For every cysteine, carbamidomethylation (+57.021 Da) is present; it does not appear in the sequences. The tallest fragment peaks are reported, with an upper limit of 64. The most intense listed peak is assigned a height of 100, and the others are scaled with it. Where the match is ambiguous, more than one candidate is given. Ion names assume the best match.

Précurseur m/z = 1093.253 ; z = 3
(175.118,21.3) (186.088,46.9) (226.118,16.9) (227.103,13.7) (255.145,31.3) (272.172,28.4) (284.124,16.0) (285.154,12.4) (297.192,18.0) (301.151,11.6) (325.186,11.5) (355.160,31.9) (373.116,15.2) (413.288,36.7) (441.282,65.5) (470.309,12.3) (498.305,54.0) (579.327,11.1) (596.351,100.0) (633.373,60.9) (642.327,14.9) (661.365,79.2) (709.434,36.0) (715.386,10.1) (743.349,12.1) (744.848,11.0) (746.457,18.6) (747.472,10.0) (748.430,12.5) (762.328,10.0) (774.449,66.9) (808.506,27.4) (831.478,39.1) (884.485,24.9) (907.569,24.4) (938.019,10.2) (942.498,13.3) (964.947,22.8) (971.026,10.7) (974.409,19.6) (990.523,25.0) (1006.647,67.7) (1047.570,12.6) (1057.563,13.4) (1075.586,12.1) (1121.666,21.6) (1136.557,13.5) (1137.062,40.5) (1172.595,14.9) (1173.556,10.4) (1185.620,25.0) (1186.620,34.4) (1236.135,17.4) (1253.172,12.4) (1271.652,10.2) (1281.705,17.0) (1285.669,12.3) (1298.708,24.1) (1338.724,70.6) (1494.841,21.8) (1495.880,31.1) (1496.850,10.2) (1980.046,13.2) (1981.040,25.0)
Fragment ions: y1 +R = 175.118, y2 +P = 272.172, y6 = 596.351, y7 +I = 709.434, y8 +V = 808.506, y9 +V = 907.569, y10 +V = 1006.647, y11 +D = 1121.666, y12 +C = 1281.705, y13 +G = 1338.724, y14 +K(me2) = 1494.841, y16(2+) +CL = 884.485, y18 +PD = 1980.046, y18(2+) = 990.523, b2 +AN = 186.088, b3 +V = 285.154, b4 +K(me2) = 441.282, b5 +G = 498.305, b6 +Y = 661.365, b7 +L = 774.449, b8 +G = 831.478, b10 +PE = 1057.563, b11 +Q = 1185.620, b12 +L = 1298.708, b20(2+) = 1136.557, y2-NH3 = 255.145, y6-NH3 = 579.327, a4 = 413.288, a5 = 470.309, a6 = 633.373, a7 = 746.457, internal-PAG = 226.118, internal-PE = 227.103, internal-GPE = 284.124, internal-PAGV = 325.186, internal-PEQ = 355.160, internal-PDC = 373.116, internal-PDCLK(me2) = 642.327, b11 M+1 = 1186.620, y18 M+1 = 1981.040
Rank 1: ANVK(me2)GYLGPEQLPDCLK(me2)GCDVVVIPAGVPR
Confidence in the match: highly likely, 90%
Also possible: nothing close
Mods: dimethylation on K4 and dimethylation on K17; Formula: C146H241N39O42S2; Intensity explained: 78%; Bond coverage: 22 of 29; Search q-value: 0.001; From protein: Malate dehydrogenase, mitochondrial (Mdh2, P08249); Species: Mus musculus; Precursor neutral mass: 3276.737 Da

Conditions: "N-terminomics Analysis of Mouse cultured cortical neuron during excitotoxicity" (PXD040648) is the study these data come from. This one is from Mus musculus. Recorded for this sample: strain: C57BL/6; material: primary cortical neurons (embryonic, 7 days in vitro); medium: neurobasal medium with B27; extract: N-terminal peptide enrichment (TAILS); fraction: fraction 2. Proteins were proteolysed with trypsin. Fragmentation by HCD; spectra measured on LTQ Orbitrap.